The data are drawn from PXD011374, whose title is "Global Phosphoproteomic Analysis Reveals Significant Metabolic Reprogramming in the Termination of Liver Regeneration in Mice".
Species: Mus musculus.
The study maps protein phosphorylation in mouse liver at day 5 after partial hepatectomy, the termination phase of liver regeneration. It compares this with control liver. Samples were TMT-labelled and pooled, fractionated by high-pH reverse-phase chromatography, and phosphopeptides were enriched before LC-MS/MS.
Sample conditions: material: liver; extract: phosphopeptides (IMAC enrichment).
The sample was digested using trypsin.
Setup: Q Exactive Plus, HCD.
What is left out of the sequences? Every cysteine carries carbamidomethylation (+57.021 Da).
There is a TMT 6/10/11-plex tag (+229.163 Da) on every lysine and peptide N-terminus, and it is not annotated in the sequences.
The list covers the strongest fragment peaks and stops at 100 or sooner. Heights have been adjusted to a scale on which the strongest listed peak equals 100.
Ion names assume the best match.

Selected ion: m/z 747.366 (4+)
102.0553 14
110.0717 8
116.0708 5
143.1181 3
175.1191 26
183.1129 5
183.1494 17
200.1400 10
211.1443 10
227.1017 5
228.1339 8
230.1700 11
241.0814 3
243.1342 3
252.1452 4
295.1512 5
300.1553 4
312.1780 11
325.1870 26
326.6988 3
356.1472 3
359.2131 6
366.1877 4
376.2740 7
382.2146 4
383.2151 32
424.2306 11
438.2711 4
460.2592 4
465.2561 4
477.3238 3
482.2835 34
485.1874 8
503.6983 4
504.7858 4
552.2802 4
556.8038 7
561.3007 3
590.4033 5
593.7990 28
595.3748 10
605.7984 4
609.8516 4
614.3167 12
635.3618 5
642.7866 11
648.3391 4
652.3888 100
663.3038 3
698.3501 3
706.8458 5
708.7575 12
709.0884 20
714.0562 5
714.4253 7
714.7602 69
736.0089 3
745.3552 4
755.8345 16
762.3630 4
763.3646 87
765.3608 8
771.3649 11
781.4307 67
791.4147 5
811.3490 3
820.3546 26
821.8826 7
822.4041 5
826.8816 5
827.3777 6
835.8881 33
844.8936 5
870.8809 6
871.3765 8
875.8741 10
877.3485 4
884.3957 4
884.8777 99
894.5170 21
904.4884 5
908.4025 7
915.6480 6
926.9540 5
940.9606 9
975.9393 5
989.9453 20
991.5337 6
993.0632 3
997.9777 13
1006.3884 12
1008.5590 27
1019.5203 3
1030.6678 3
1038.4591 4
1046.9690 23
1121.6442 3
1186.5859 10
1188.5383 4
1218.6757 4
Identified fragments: imm(E) = 102.0553; imm(H) = 110.0717; y1 = 175.1191; int(PL-28) = 183.1494; int(LN-28) = 200.1400; int(PL) = 211.1443; int(PE) = 227.1017; int(LN) = 228.1339; cleaved tag = 230.1700; int(LE) = 243.1342; y2-17 = 295.1512; int(LEG) = 300.1553; y2 = 312.1780; int(PLN) = 325.1870; y6^2+ = 326.6988; int(PEE) = 356.1472; b1 = 359.2131; y3-17 = 366.1877; y7-18^2+ = 382.2146; y3 = 383.2151; int(PLNL) = 438.2711; b2 = 460.2592; y4-17 = 465.2561; y4 = 482.2835; int(PEEE) = 485.1874; y9^2+ = 504.7858; b8^2+ = 552.2802; b9-98^2+ = 593.7990; y11^2+ = 609.8516; y6-17 = 635.3618; b9^2+ = 642.7866; b4 = 648.3391; y6 = 652.3888; b11-98^2+ = 706.8458; b5-18 = 745.3552; b11^2+ = 755.8345; b5 = 763.3646; b12-98^2+ = 771.3649; y7 = 781.4307; b12-18^2+ = 811.3490; b12^2+ = 820.3546; b13-98^2+ = 835.8881; b13-18^2+ = 875.8741; b13^2+ = 884.8777; y8 = 894.5170; b15-98^2+ = 940.9606; b15^2+ = 989.9453; y9-17 = 991.5337; b16-98^2+ = 997.9777; y9 = 1008.5590; b16-17^2+ = 1038.4591; b16^2+ = 1046.9690; y10 = 1121.6442; b9-98 = 1186.5859
Top candidate: ETTSDPSRT[Phospho]PEEEPLNLEGLVAHR (prob. 95%)
PTMs: phosphorylation on T9
Chemical formula: C120[13C]4H202N34[15N]O48P
Calculated mass: 2985.4284 Da
Explained intensity: 73%
Bonds covered: 18 of 23
Protein match: Tensin-1 (Tns1, E9Q0S6)
Protein's organism: Mus musculus
Order not fixed by the main ion series: T3-S4, P6-R8, P10-E11, G19-L20